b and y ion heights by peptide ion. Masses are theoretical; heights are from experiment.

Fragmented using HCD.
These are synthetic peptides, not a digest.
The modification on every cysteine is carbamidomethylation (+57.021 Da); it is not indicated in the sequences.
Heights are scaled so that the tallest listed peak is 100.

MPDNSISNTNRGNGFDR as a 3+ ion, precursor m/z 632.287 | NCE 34
175.119	46	y1
290.146	3	y2
344.127	7	b3
494.236	4	y4
518.750	6	y9^2
575.771	6	y10^2
619.287	56	y11^2
665.300	8	y6
675.829	28	y12^2
719.345	40	y13^2
776.367	83	y14^2
803.357	4	b15^2
833.880	100	y15^2
882.406	64	y16^2

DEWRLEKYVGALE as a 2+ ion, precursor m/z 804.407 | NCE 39
148.060	41	y1
245.077	25	b2
261.145	62	y2
431.156	5	b3
479.243	7	b7^2
488.271	5	y5
560.775	34	b8^2
587.257	43	b4
610.309	7	b9^2
651.335	3	y6
674.338	5	b11^2
700.341	15	b5
829.384	100	b6
957.479	62	b7
1120.542	17	b8
1219.611	8	b9
1276.632	4	b10
1347.669	6	b11

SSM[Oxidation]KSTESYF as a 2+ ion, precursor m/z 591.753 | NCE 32
166.086	100	y1
175.071	8	b2
322.107	8	b3
329.150	27	y2
384.166	3	b7^2
427.682	4	b8^2
450.202	5	b4
537.234	8	b5
638.281	4	b6
767.324	15	b7
854.356	27	b8
861.399	5	y7
1008.434	4	y8
1017.419	7	b9

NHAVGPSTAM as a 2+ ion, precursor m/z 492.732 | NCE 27
150.058	100	y1
221.095	55	y2
252.109	18	b2
288.648	13	b6^2
322.143	5	y3
323.146	37	b3
332.164	3	b7^2
382.688	13	b8^2
418.206	3	b9^2
422.215	51	b4
479.236	51	b5
506.228	3	y5
563.249	7	y6
576.289	5	b6
663.321	20	b7
764.369	44	b8
835.406	45	b9

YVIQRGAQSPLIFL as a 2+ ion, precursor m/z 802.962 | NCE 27
132.102	2	y1
263.139	19	b2
279.170	96	y2
376.223	3	b3
392.254	9	y3
458.754	2	b8^2
502.270	19	b9^2
504.282	2	b4
550.796	47	b10^2
602.391	19	y5
607.338	100	b11^2
660.383	9	b5
663.880	33	b12^2
689.423	7	y6
717.404	2	b6
737.414	10	b13^2
788.441	9	b7
888.519	2	y8
916.500	33	b8
1003.532	47	b9
1100.585	1	b10
1101.641	3	y10
1213.669	69	b11
1229.700	4	y11
1326.753	70	b12
1342.784	4	y12
1473.821	1	b13

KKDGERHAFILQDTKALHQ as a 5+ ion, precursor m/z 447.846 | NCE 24
129.102	31	b2^2
147.076	38	y1
284.135	11	y2
298.679	4	y5^2
308.167	7	b8^3
349.203	100	y6^2
357.189	16	b9^3
372.224	9	b3
389.556	4	y10^3
394.884	4	b10^3
397.219	4	y3
406.717	4	y7^2
426.228	18	b7^2
432.579	4	b11^3
438.579	4	y11^3
461.746	42	b8^2
468.257	31	y4
470.746	24	y8^2
475.265	24	b12^3
513.607	24	b13^3
527.288	69	y9^2
535.281	58	b9^2
583.830	44	y10^2
591.823	44	b10^2
596.352	7	y5
613.667	4	b16^3
648.365	22	b11^2
651.362	7	b17^3
657.364	9	y11^2
697.399	2	y6
712.394	4	b12^2
769.907	4	b13^2
812.426	7	y7

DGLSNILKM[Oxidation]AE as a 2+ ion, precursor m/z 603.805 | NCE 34
148.060	62	y1
173.056	25	b2
219.098	33	y2
286.140	72	b3
360.702	2	y6^2
366.133	59	y3
373.172	28	b4
421.243	4	b8^2
487.215	14	b5
494.228	100	y4
494.760	10	b9^2
600.299	36	b6
607.312	96	y5
713.383	16	b7
720.396	26	y6
834.439	20	y7
841.478	8	b8
921.471	36	y8
988.513	9	b9
1059.550	4	b10

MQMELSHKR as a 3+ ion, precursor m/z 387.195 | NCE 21
175.119	5	y1
220.640	3	y3^2
260.106	18	b2
264.156	2	y4^2
303.214	3	y2
320.698	9	y5^2
385.219	8	y6^2
391.147	1	b3
440.273	4	y3
450.740	100	y7^2
514.769	50	y8^2
520.189	1	b4
527.305	8	y4
640.389	8	y5
769.432	6	y6

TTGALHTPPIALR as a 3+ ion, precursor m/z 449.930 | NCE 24
203.103	26	b2
285.192	4	y5^2
288.203	1	y2
333.719	36	y6^2
341.680	3	b7^2
359.240	7	y3
384.242	2	y7^2
452.772	11	y8^2
472.324	3	y4
509.314	4	y9^2
544.832	3	y10^2
569.377	17	y5
573.343	100	y11^2
581.304	6	b6
623.867	35	y12^2
666.430	55	y6
682.352	4	b7
767.477	20	y7
904.536	4	y8

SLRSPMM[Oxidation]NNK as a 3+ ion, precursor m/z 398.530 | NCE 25
147.113	10	y1
179.116	2	b3^2
201.123	11	b2
222.632	6	b4^2
261.156	8	y2
261.621	2	y4^2
271.158	77	b5^2
336.679	8	b6^2
357.224	8	b3
375.199	24	y3
375.667	6	y6^2
410.196	2	b7^2
444.257	38	b4
467.218	2	b8^2
497.234	100	y8^2
522.234	83	y4
524.239	6	b9^2
553.776	37	y9^2
653.275	18	y5
672.350	22	b6
750.327	2	y6
819.385	3	b7

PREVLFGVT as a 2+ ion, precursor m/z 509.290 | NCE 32
120.066	25	y1
219.134	5	y2
254.161	2	b2
371.716	1	b6^2
383.204	2	b3
400.227	3	b7^2
482.272	5	b4
595.356	16	b5
742.425	13	b6
799.446	100	b7
898.515	17	b8

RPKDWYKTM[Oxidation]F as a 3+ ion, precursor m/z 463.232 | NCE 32
166.086	100	y1
249.145	35	b4^2
254.161	40	b2
313.122	9	y2
342.185	19	b5^2
382.256	35	b3
414.169	11	y3
423.716	7	b6^2
487.764	18	b7^2
497.283	85	b4
538.288	27	b8^2
542.264	28	y4
611.805	10	b9^2
683.362	17	b5
705.328	38	y5
846.426	17	b6
891.407	7	y6
974.521	8	b7